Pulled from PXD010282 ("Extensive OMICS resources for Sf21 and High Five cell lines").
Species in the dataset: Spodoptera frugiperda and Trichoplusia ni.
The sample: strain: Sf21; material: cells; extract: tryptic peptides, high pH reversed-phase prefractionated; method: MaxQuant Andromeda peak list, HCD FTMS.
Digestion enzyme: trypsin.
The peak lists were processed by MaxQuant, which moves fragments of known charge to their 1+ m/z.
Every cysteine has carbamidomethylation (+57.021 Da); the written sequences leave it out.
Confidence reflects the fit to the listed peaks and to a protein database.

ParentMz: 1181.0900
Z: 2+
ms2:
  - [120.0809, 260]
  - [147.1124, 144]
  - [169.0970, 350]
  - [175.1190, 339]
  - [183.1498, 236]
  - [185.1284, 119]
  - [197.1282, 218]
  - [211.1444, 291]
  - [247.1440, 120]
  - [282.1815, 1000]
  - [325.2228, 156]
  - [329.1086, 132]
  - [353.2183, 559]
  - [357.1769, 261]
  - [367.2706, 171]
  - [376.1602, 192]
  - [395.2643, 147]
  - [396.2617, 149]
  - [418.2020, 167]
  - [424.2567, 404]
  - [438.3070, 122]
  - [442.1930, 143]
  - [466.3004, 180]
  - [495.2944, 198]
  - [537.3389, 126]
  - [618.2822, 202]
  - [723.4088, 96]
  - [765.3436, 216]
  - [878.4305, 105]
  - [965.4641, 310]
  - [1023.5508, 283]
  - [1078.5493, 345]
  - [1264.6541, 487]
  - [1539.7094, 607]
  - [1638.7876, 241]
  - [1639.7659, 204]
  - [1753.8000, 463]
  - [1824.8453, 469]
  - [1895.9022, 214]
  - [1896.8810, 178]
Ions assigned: 175.1190 is y(1); 418.2020 is y(3); 618.2822 is y(5); 765.3436 is y(6); 878.4305 is y(7); 965.4641 is y(8); 1078.5493 is y(9); 1264.6541 is y(11); 1539.7094 is y(13); 1638.7876 is y(14); 1753.8000 is y(15); 1824.8453 is y(16); 1895.9022 is y(17); 211.1444 is b(2); 282.1815 is b(3); 395.2643 is b(4); 466.3004 is b(5); 537.3389 is b(6); 723.4088 is b(8); 183.1498 is a(2); 367.2706 is a(4); 438.3070 is a(5); 169.0970 is PA internal; 185.1284 is AL internal; 353.2183 is PALA internal; 357.1769 is AADV internal; 424.2567 is PALAA internal; 495.2944 is PALAAA internal; 120.0809 is F immonium
Proposed peptide: LPALAAADVCDSVLSLFAENER (0.99)
Calculated monoisotopic mass: 2360.1682 Da; Error: -1.2 ppm; Explained intensity: 82%; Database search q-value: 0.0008; Measured neutral mass: 2360.165 Da; Order taken from the database: L1-P2, C10-D11, S12-V13, A18-E19, N20-E21